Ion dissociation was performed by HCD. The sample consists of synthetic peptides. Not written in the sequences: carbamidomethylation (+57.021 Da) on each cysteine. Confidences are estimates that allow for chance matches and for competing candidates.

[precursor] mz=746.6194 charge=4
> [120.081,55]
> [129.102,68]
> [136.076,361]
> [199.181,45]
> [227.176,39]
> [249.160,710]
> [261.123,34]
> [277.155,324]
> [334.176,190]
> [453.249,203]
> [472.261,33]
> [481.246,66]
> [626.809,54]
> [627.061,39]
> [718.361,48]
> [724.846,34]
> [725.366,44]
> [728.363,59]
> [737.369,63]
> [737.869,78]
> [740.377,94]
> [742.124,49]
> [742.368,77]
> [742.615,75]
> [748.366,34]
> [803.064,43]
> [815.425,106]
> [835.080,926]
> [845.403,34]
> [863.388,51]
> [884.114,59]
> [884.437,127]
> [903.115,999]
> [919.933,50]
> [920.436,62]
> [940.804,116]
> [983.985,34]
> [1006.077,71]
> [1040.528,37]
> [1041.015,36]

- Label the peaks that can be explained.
  718.361 y6 | 815.425 y7 | 472.261 y8++ | 724.846 y12++ | 863.388 y14++ | 919.933 y15++ | 983.985 y16++ | 1040.528 y17++ | 748.366 y18+++ | 835.080 y20+++ | 884.114 y21+++ | 903.115 y22+++ | 940.804 y23+++ | 277.155 b2 | 334.176 b3 | 481.246 b4 | 249.160 a2 | 453.249 a4 | 742.124 parent-H2O++++ | 742.368 parent-NH3++++ | 261.123 int. PY | 120.081 F immonium | 136.076 Y immonium | 742.615 parent-NH3++++ iso1 | 920.436 y15++ iso1

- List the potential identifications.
  YLGFPYYLKINYSCEEKPSEDLVR
Certainty: 99%
Alternatives: none